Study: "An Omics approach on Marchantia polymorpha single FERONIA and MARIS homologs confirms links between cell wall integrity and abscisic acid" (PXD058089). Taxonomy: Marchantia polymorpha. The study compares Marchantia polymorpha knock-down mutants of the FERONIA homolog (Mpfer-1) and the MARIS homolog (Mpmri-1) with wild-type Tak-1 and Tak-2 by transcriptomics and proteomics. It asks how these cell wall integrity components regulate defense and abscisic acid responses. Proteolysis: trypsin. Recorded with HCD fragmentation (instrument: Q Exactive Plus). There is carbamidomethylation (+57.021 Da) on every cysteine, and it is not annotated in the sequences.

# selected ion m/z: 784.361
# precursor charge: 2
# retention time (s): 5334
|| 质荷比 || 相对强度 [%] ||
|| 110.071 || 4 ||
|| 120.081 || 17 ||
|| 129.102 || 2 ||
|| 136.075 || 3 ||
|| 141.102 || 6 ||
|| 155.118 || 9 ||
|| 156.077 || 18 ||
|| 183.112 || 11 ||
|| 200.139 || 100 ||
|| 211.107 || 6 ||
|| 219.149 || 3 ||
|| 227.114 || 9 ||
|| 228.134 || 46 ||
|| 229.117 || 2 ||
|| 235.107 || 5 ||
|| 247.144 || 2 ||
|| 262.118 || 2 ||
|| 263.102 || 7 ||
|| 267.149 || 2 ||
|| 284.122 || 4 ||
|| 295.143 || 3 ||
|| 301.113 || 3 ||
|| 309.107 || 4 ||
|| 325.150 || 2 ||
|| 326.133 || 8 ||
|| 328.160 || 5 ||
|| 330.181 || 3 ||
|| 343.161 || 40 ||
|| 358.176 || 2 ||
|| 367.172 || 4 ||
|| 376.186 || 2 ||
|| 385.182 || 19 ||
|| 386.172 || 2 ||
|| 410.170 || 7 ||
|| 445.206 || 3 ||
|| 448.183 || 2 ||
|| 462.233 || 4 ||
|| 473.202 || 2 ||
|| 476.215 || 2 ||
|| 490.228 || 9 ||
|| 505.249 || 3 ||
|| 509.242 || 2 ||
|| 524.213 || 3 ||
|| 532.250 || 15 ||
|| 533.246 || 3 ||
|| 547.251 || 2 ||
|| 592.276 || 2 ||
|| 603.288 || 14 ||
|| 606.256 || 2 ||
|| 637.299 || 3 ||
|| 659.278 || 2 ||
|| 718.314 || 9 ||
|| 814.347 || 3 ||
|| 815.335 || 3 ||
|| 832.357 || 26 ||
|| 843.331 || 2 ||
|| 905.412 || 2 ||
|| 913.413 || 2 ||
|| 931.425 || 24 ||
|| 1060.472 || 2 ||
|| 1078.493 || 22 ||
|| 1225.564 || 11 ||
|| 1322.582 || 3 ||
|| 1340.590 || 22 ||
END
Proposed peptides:
* NIDFFVNDAFGTAH (confidence 0.99)
Mods: none
Calculated mass: 1566.7103 Da
Explained intensity: 87%
From protein: Phosphoglycerate kinase (AXG93_1543s1030, A0A176VXE6)
Residues: 238-251
Protein's organism: Marchantia polymorpha
Specificity: one end was not made by the enzyme
Fragment ions: 110.071 [imm. H] | 120.081 [imm. F] | 156.077 [y1] | 200.139 [a2] | 211.107 [b2-17] | 219.149 [internal-FV-28] | 227.114 [y2] | 228.134 [b2] | 229.117 [internal-ID] | 235.107 [internal-DF-28] | 247.144 [internal-FV] | 263.102 [internal-DF] | 267.149 [internal-FF-28] | 295.143 [internal-FF] | 301.113 [internal-NDA] | 325.150 [b3-18] | 326.133 [b3-17] | 328.160 [y3] | 343.161 [b3] | 367.172 [y4-18] | 376.186 [internal-IDF] | 385.182 [y4] | 410.170 [internal-DFF] | 448.183 [internal-NDAF] | 462.233 [a4] | 473.202 [b4-17] | 476.215 [internal-FVND] | 490.228 [b4] | 509.242 [internal-DFFV] | 532.250 [y5] | 603.288 [y6] | 637.299 [b5] | 718.314 [y7] | 814.347 [y8-18] | 815.335 [y8-17] | 832.357 [y8] | 913.413 [y9-18] | 931.425 [y9] | 1078.493 [y10] | 1225.564 [y11] | 1322.582 [y12-18] | 1340.590 [y12]